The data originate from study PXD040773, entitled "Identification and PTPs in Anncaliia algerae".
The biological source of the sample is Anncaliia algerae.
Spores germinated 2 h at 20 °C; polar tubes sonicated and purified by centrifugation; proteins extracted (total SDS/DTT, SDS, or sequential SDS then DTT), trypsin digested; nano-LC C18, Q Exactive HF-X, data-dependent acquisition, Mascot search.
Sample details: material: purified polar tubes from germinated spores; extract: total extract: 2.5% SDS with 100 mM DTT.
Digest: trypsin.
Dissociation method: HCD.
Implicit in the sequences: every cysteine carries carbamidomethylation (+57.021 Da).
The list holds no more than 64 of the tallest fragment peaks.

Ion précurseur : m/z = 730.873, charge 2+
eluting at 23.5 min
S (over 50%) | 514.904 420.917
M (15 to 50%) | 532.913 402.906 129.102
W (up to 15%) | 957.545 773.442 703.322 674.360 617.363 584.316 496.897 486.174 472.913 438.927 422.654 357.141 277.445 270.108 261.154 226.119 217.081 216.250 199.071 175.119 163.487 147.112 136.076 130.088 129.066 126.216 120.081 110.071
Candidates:
1. ESASELAVHYLNK [0.99]
Explained intensity: 24%; Cleavages seen: 5 of 12; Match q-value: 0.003; Source protein: T-complex protein 1, delta subunit (H312_00312, A0A059F5L4); Residues: 334-346
Peak annotations:
- 147.112: y1
- 261.154: y2
- 674.360: y5
- 957.545: y8
- 217.081: b2
- 129.102: y1-H2O
- 130.088: y1-NH3
- 199.071: b2-H2O
- 270.108: b3-H2O
- 357.141: b4-H2O
- 110.071: immonium H
- 136.076: immonium Y